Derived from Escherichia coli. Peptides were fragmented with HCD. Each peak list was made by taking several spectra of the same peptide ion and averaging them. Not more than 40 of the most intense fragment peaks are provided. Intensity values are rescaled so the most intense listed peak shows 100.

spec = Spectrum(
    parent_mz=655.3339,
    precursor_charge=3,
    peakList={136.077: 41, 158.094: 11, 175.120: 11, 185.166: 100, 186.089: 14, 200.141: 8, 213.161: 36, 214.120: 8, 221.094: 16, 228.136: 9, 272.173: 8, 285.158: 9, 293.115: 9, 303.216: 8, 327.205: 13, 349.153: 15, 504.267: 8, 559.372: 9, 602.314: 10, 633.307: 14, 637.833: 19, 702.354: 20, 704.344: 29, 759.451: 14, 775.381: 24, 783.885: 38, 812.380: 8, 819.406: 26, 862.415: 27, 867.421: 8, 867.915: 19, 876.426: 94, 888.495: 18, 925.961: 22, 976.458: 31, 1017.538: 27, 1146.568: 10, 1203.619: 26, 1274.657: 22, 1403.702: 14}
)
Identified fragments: 303.216 is y2 +RK | 559.372 is y4 +QK | 759.451 is y6 +AE | 888.495 is y7 +E | 1017.538 is y8 +E | 1203.619 is y9 +W | 602.314 is y9++ | 1274.657 is y10 +A | 637.833 is y10++ | 1403.702 is y11 +E | 702.354 is y11++ | 783.885 is y12++ +Y | 819.406 is y13++ +A | 876.426 is y14++ +N | 925.961 is y15++ +V | 213.161 is b2 +IV | 327.205 is b3 +N | 867.421 is y14-H2O++ | 867.915 is y14-NH3++ | 185.166 is a2 | 158.094 is internal NA-CO | 186.089 is internal NA | 214.120 is internal VN | 285.158 is internal VNA | 293.115 is internal YE | 349.153 is internal NAY | 136.077 is Imm-Y
Peptide: IVNAYEAWEEAEQKRK
Match probability: 0.99
Calculated mass: 1962.9799 Da
Explained intensity: 76%
Protein: PhoH-like protein (ybeZ, P0A9K3)
Location: 316-331
Organism: Escherichia coli